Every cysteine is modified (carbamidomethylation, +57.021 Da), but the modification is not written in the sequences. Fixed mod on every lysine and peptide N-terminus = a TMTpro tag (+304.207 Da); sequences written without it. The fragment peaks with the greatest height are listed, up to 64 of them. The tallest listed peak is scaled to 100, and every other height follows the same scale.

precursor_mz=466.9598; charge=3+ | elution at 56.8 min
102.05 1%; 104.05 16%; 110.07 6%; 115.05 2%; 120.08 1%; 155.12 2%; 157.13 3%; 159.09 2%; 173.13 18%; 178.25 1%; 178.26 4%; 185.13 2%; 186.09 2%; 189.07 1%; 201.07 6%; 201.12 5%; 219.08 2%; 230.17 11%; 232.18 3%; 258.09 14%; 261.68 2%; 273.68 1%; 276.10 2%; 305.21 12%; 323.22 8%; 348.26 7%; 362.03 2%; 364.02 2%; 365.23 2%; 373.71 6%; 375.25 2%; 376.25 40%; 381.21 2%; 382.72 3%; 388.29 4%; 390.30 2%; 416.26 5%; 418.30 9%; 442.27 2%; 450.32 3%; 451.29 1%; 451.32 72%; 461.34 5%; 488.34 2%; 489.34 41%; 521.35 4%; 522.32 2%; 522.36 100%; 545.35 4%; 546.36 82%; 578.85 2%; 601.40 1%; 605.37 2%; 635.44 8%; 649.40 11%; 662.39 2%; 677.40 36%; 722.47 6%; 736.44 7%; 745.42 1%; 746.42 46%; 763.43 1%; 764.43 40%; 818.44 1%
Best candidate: AIGMSLAK (99%)
Chemical formula: C50[13C]14H113N11[15N]4O16S
Calculated mass: 1397.8562 Da
Mass error: +1.0 ppm
Bonds covered: 7 of 7
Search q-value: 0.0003
Organism: Mus musculus
Order not shown by the fragments: none
Fragment assignments: 104.05 = imm M | 157.13 = int. LA-CO | 173.13 = int. SL-CO | 185.13 = int. LA | 189.07 = int. GM | 201.07 = int. MS-H2O | 201.12 = int. SL | 219.08 = int. MS | 258.09 = int. GMS-H2O | 261.68 = y2++ | 276.10 = int. GMS | 305.21 = cleaved tag | 348.26 = a1 | 376.25 = b1 | 451.32 = y1 | 461.34 = a2 | 489.34 = b2 | 522.36 = y2 | 546.36 = b3 | 635.44 = y3 | 649.40 = a4 | 677.40 = b4 | 722.47 = y4 | 736.44 = a5 | 746.42 = b5-H2O | 764.43 = b5

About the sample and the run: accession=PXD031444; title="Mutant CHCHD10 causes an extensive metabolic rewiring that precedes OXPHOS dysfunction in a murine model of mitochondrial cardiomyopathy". Organism: Mus musculus. Digested with trypsin. Data were collected with HCD fragmentation on Orbitrap Fusion Lumos.